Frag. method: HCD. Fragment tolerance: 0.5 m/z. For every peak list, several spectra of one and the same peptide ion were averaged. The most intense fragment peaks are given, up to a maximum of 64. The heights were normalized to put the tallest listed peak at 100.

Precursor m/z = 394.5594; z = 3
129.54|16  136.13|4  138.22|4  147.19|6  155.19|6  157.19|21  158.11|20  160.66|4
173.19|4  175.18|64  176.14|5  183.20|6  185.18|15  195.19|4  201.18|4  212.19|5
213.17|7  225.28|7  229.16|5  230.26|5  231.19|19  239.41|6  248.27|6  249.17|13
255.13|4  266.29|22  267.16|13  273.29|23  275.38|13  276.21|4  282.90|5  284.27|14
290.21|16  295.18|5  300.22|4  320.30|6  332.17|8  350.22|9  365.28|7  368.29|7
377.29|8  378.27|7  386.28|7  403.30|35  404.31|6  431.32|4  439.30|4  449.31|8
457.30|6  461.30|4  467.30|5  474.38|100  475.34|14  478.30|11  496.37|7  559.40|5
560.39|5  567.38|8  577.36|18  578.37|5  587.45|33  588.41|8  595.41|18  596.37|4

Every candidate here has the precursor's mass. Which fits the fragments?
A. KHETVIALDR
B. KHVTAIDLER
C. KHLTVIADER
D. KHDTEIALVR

A. The counts of b and y ions that match are 9 for A, 5 for B, 4 for C and 3 for D.

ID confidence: high
Assigned peaks: y1-H2O+ 157.19, y1+ 175.18, b2-H2O+ 248.27, b2+ 266.29, y2+ 290.21, b3-H2O+ 377.29, y3+ 403.30, y3+ isotope 404.31, y4+ 474.38, y4+ isotope 475.34, b4-H2O+ 478.30, b4+ 496.37, b5-H2O+ 577.36, y5+ 587.45, y5+ isotope 588.41, b5+ 595.41, b5+ isotope 596.37